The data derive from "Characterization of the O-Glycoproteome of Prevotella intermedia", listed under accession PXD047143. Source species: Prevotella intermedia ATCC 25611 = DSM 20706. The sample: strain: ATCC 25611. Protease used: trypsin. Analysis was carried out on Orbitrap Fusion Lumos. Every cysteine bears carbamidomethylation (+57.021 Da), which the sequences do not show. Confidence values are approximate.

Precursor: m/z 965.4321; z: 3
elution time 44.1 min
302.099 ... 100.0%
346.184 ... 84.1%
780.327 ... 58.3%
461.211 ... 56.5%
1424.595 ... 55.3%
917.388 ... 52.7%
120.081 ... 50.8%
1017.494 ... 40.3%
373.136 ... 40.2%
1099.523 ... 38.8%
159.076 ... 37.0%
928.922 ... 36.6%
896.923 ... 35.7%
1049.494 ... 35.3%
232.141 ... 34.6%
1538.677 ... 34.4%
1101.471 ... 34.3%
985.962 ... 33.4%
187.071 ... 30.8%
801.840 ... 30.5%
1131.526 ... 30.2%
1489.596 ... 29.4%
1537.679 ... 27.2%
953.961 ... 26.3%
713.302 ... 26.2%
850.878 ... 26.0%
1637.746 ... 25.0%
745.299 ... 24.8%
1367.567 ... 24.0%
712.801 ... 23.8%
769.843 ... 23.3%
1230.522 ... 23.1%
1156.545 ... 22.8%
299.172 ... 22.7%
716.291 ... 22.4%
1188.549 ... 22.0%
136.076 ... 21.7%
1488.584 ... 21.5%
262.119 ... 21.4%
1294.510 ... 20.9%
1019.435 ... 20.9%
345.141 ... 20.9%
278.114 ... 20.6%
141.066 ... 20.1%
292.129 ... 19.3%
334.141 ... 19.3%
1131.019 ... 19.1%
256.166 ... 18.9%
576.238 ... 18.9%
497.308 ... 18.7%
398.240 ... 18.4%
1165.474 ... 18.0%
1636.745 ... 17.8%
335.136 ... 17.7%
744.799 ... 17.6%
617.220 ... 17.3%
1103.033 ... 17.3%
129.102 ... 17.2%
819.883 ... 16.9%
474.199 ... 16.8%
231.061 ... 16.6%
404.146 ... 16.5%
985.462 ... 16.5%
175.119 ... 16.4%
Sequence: ADDAFNYGAIGVVIGHEM[Oxidation]THGFDDNGR [99%]
Modifications: oxidation on M18; Residues the ladder does not order: A1-D2, F5-N6, G8-A9, G11-V12, V13-I14, M18-T19, G21-F22
Matched peaks: y(1) = 175.119; y(2) = 232.141; y(3) = 346.184; y(4) = 461.211; y(5) = 576.238; y(7) = 780.327; y(8) = 917.388; y(10) = 1165.474; y(11) = 1294.510; y(12)^2 = 716.291; y(13) = 1488.584; y(13)^2 = 744.799; y(15)^2 = 850.878; y(17)^2 = 928.922; y(18)^2 = 985.462; y(20)^2 = 1049.494; y(21)^2 = 1131.019; b(2) = 187.071; b(3) = 302.099; b(4) = 373.136; y(10)-64 = 1101.471; y(11)-64 = 1230.522; y(12)-64 = 1367.567; y(13)-64 = 1424.595; y(13)-64^2 = 712.801; y(14)-64 = 1537.679; y(15)-64 = 1636.745; y(17)-64^2 = 896.923; y(20)-64^2 = 1017.494; b(6)-17 = 617.220; a(2) = 159.076; a(4) = 345.141; internal DD = 231.061; internal GVV = 256.166; internal FN = 262.119; internal NY = 278.114; internal YGA = 292.129; internal GAIG = 299.172; internal DAF = 334.141; internal NYG = 335.136; Imm-F = 120.081; Imm-Y = 136.076; y(13)-64^2 M+1 = 713.302; y(13)^2 M+1 = 745.299; y(18)^2 M+1 = 985.962; y(21)^2 M+1 = 1131.526; y(13) M+1 = 1489.596; y(14)-64 M+1 = 1538.677; y(15)-64 M+1 = 1637.746